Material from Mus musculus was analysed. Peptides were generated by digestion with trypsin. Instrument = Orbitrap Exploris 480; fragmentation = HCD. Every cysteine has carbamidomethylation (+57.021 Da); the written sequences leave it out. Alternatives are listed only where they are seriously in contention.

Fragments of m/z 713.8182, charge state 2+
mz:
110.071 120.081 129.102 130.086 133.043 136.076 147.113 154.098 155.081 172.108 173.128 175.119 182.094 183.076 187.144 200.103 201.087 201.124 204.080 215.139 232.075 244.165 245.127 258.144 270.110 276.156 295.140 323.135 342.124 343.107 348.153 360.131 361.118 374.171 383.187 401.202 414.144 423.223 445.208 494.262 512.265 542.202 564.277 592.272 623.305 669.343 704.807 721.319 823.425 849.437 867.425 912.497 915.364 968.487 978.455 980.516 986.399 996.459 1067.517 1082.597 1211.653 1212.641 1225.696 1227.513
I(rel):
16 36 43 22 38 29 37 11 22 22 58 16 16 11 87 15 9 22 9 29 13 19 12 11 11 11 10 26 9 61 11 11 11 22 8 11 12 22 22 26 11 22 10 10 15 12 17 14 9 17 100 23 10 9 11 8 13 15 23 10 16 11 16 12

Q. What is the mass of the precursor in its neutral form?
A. A neutral mass of 1425.622 Da follows from (m/z − 1.00728) × 2.

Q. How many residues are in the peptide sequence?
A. It has 12 residues.

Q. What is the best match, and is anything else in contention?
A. QACAEPFEAFEK (prob. 99%)

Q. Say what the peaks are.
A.
867.43  y7
343.11  b3-NH3
129.10  y1-H2O
133.04  imm(C(cam))
147.11  y1
120.08  imm(F)
494.26  y4
1067.52  y9
445.21  int AEPF
374.17  int EPF
542.20  b5-H2O
130.09  y1-NH3
172.11  a2
423.22  y3
704.81  p-H2O(2+)
182.09  b2-H2O
996.46  y8
200.10  b2
623.31  y5
721.32  int PFEAFE
232.08  int AC
986.40  b9-H2O
245.13  int PF
414.14  b4-NH3
258.14  y2-H2O
978.46  y8-H2O
276.16  y2
361.12  int CAE
183.08  b2-NH3
348.15  int FEA
360.13  b3
915.36  b8-H2O
592.27  int PFEAF
204.08  int AC-CO
342.12  b3-H2O
201.09  int AE

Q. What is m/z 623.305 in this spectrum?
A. The ion y5 accounts for m/z 623.305: the last 5 residues (EAFEK), charge 1+.

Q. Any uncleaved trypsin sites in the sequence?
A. None were missed.

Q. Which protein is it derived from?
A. Coiled-coil-helix-coiled-coil-helix domain-containing protein 5 (Chchd5, Q9CQP3), residues 56 to 67.